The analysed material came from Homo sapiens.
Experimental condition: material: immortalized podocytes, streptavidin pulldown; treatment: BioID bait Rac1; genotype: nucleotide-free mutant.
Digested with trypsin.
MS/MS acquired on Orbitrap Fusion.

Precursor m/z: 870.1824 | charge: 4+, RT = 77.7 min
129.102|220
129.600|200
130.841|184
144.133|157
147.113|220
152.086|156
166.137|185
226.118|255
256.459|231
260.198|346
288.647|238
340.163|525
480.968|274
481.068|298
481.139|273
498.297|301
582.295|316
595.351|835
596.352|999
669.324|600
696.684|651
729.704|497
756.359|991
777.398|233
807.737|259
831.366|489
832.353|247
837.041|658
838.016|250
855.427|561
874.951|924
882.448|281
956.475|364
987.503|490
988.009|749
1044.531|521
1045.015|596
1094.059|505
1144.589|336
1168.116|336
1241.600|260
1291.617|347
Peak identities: 756.359 y7, 874.951 b18^2+, 988.009 b20^2+ iso1, 696.684 b21^3+, 669.324 y6, 855.427 y8, 340.163 internal PQN, 1044.531 b21^2+, 1094.059 b22^2+, 729.704 b22^3+, 987.503 b20^2+, 956.475 y9, 1291.617 y12, 582.295 y5, 807.737 b24^3+, 129.102 y1-H2O, 147.113 y1
Proposed peptides:
- LPHSAHPSGK(cm)PPSAPASAPQNVFSTTVSSGYNTK (less likely)
Observed mass: 3476.700 Da